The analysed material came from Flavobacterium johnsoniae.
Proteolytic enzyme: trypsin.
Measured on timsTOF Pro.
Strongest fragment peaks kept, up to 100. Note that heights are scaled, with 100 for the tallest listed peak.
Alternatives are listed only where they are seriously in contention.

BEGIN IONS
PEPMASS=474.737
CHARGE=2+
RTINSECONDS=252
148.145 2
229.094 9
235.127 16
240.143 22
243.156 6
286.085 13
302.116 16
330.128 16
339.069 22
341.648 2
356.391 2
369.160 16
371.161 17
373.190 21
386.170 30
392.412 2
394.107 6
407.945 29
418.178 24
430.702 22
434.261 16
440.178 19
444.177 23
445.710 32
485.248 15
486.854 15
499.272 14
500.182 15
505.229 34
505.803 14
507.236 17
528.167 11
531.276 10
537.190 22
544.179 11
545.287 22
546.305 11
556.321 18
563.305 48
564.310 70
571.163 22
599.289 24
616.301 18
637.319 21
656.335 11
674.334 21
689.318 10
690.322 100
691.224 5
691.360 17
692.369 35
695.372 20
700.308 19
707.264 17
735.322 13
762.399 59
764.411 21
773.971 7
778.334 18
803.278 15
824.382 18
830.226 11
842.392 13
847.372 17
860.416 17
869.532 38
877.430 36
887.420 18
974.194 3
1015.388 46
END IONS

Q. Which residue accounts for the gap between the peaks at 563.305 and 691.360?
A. The gap equals 128.055 and corresponds to glutamine (Q), which has a residue mass of 128.059.

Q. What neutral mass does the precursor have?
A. In daltons, 947.459, from (m/z − 1.00728) × 2.

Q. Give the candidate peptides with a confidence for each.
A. ADAQETVSK - 0.99

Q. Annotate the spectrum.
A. 373.190: y7-NH3^2 | 386.170: b4 | 430.702: y8-NH3^2 | 434.261: y4 | 545.287: y5-H2O | 563.305: y5 | 674.334: y6-NH3 | 691.360: y6 | 762.399: y7 | 877.430: y8